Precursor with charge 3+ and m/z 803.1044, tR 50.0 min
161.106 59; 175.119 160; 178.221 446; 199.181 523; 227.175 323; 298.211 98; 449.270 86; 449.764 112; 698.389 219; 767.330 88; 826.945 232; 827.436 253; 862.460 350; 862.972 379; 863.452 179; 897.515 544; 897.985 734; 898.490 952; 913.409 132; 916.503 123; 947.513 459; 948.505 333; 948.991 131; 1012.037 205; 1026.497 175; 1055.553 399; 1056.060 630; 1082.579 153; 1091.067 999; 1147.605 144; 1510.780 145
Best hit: ILASEVAAAADRGEGVPGEAAALLR (99%)
PTMs: none
Theoretical neutral mass: 2406.2867 Da
Precursor error: +1.9 ppm
Intensity explained: 73%
Backbone bonds with an ion: 12 of 24
Protein match: Uncharacterized protein (I4F81_008459, A0ACC3C6Y7)
Residues: 201-225
Neutral mass: 2406.291 Da
Order not fixed by the main ion series: R12-V16, P17-L24
Fragment matches:
161.106 59 <n/a>; 175.119 160 <y1>; 178.221 446 <n/a>; 199.181 523 <a2>; 227.175 323 <b2>; 298.211 98 <b3>; 449.270 86 <n/a>; 449.764 112 <n/a>; 698.389 219 <y14^2+>; 767.330 88 <n/a>; 826.945 232 <y17^2+>; 827.436 253 <n/a>; 862.460 350 <y18^2+>; 862.972 379 <n/a>; 863.452 179 <n/a>; 897.515 544 <b10>; 897.985 734 <y19^2+>; 898.490 952 <y19^2+ M+1>; 913.409 132 <n/a>; 916.503 123 <n/a>; 947.513 459 <y20^2+>; 948.505 333 <n/a>; 948.991 131 <n/a>; 1012.037 205 <y21^2+>; 1026.497 175 <n/a>; 1055.553 399 <y22^2+>; 1056.060 630 <y22^2+ M+1>; 1082.579 153 <n/a>; 1091.067 999 <y23^2+>; 1147.605 144 <y24^2+>; 1510.780 145 <b16>

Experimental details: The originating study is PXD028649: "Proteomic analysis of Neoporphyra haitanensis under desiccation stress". Taxonomy: Pyropia haitanensis. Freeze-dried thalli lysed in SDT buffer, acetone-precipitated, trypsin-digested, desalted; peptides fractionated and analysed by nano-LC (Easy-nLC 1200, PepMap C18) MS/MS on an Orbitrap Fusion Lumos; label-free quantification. Conditions of this sample: material: thalli; treatment: desiccation to 5% relative water content. Proteins were subjected to digestion with trypsin. Acquired on Orbitrap Fusion Lumos with HCD.